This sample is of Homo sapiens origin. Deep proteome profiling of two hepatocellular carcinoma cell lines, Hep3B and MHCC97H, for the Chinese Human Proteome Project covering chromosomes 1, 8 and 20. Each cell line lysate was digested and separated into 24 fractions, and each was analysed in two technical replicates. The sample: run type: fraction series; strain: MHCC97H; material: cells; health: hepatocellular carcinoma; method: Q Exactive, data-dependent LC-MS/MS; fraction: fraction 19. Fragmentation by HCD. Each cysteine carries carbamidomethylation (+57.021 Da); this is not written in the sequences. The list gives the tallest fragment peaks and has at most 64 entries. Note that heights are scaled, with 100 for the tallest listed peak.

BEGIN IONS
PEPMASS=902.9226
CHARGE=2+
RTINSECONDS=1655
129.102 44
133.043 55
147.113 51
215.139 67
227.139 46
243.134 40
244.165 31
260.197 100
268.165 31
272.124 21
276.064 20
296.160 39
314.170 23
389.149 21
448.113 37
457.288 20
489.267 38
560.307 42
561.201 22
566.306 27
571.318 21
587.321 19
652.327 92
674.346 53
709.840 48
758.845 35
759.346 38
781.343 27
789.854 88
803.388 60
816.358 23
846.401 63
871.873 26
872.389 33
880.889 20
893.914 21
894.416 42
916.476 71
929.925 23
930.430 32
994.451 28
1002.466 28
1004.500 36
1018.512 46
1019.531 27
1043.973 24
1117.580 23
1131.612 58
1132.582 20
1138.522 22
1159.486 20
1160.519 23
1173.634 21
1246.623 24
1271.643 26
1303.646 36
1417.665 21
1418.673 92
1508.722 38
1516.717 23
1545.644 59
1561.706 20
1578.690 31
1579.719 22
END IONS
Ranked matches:
* (+43.01)-ALCNGDSKLENAGGDLK 0.90
Elemental formula: C72H121N23O29S
Protein: GMP synthase [glutamine-hydrolyzing] (GMPS, P49915)
Position in protein: 2-18
Taxon: Homo sapiens
Measured neutral mass: 1803.831 Da
Residues whose order the peaks leave open: A1-N4, S7-K8, G13-D15
Assignments: 129.102 = y1-18, 133.043 = C(cam) immonium, 147.113 = y1, 260.197 = y2, 489.267 = y5, 560.307 = y6, 566.306 = y11(2+), 652.327 = y13(2+), 674.346 = y7, 803.388 = y8, 893.914 = p-18(2+), 894.416 = p-17(2+), 916.476 = y9, 1002.466 = b9, 1246.623 = y12, 1303.646 = y13